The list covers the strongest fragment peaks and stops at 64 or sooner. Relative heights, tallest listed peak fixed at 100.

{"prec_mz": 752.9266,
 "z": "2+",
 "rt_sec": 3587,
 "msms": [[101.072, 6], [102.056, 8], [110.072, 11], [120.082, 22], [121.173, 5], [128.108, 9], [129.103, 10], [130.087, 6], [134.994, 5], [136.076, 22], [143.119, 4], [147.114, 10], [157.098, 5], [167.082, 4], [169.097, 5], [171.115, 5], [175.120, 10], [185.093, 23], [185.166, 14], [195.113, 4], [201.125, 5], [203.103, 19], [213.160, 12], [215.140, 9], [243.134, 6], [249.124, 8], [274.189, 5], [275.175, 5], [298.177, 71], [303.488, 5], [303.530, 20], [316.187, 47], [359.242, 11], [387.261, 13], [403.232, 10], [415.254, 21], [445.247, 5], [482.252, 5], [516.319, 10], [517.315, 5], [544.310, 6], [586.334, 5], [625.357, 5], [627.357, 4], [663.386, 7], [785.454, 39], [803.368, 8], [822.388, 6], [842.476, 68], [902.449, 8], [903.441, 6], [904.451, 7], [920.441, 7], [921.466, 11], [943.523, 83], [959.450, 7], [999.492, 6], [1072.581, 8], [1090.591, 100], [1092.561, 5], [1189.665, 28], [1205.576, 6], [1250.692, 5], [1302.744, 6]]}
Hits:
* TTLVFTGPLTDLAR | 0.99
Monoisotopic mass: 1503.8297 Da; Mass error: +5.9 ppm; Intensity explained: 68%; Bonds covered: 8 of 13; Observed mass: 1503.839 Da
Ion assignments:
120.082: immonium F
175.120: y1+
185.093: b2-H2O+
185.166: int LV-CO
203.103: b2+
213.160: int LV
215.140: int TL
249.124: int FT
298.177: b3-H2O+
316.187: b3+
359.242: y3+
387.261: a4+
415.254: b4+
544.310: b5-H2O+
586.334: y11-H2O++
785.454: y7+
842.476: y8+
943.523: y9+
1072.581: y10-H2O+
1090.591: y10+
1189.665: y11+
1302.744: y12+

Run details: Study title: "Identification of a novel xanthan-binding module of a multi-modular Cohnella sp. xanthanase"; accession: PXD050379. The sample was taken from Cohnella sp. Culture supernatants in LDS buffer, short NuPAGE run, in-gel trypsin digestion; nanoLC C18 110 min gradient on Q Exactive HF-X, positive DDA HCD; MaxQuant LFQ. Recorded for this sample: strain: 56 VKM B-36720; genome: JAZDQE000000000; material: culture supernatant (secretome); extract: in-gel tryptic digest. The peptides result from digestion with trypsin. How were the ions fragmented? By HCD.